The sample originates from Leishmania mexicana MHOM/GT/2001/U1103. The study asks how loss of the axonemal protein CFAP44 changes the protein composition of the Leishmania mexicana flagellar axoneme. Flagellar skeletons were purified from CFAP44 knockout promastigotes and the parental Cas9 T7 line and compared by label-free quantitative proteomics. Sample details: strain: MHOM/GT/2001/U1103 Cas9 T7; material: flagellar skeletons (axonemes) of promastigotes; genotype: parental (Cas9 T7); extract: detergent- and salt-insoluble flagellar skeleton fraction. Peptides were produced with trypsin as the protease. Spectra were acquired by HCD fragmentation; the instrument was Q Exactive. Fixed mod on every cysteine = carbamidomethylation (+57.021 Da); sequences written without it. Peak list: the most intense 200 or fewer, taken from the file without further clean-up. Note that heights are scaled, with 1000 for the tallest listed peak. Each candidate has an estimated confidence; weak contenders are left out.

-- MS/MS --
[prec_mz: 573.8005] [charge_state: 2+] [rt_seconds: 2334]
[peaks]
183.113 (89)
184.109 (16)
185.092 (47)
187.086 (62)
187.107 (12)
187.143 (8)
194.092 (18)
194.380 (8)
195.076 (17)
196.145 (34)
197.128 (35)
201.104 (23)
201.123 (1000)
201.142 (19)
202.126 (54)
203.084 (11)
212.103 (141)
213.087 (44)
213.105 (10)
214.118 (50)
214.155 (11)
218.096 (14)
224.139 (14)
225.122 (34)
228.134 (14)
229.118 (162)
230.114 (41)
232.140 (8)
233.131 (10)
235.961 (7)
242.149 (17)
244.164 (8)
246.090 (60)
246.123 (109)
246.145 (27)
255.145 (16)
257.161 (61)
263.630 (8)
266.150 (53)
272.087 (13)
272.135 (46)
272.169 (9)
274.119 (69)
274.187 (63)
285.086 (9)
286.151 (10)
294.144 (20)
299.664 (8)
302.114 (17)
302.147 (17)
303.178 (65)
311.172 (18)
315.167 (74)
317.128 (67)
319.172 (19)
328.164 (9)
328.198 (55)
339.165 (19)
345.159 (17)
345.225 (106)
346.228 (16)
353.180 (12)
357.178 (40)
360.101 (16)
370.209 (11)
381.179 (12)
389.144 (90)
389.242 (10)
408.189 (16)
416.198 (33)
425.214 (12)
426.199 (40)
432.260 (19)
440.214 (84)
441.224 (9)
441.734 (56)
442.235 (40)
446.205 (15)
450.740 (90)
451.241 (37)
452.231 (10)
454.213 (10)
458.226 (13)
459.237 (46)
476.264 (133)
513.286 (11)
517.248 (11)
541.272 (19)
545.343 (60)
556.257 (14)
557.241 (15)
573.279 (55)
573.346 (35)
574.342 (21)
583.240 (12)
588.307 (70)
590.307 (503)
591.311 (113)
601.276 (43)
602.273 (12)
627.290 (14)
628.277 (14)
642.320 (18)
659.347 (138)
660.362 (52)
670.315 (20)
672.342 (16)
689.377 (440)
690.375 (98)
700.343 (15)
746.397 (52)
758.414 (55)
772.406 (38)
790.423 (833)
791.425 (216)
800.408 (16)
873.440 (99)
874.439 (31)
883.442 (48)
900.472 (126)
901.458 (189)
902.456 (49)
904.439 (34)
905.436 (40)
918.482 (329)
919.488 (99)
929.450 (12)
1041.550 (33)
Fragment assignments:
  274.187 y2 +VR
  345.225 y3 +A
  476.264 y4 +M
  590.307 y5 +N
  689.377 y6 +V
  790.423 y7 +T
  918.482 y8 +Q
  229.118 b2 +DL
  357.178 b3 +Q
  458.226 b4 +T
  257.161 y2-NH3
  328.198 y3-NH3
  459.237 y4-NH3
  772.406 y7-H2O
  900.472 y8-H2O
  901.458 y8-NH3
  450.740 y8-H2O++
  339.165 b3-H2O
  440.214 b4-H2O
  201.123 a2
  203.084 internal-MA
  212.103 internal-QT-H2O
  214.118 internal-VN
  214.155 internal-LQ-CO
  218.096 internal-NM-CO
  230.114 internal-QT
  242.149 internal-LQ
  246.090 internal-NM
  315.167 internal-TVN
  317.128 internal-NMA
  345.159 internal-VNM
  416.198 internal-VNMA
  446.205 internal-TVNM
  202.126 a2 iso1
  213.105 internal-QT-H2O iso1
  346.228 y3 iso1
  451.241 y8-H2O++ iso1
  591.311 y5 iso1
  690.375 y6 iso1
  791.425 y7 iso1
  902.456 y8-NH3 iso1
  919.488 y8 iso1
Top hit: DLQTVNMAVR (0.99)
PTMs: none
Elemental formula: C47H83N15O16S
Monoisotopic mass: 1145.5863 Da
Matched intensity: 69%
Bonds covered: 7 of 9
Organism: Leishmania mexicana
Observed mass: 1145.586 Da
Probably co-isolated: SWDVAGVEQR/2 at m/z 573.78, with b2 274.119, y2 303.178, b3 389.144, y5 588.307, y6 659.347, y7 758.414, y8 873.440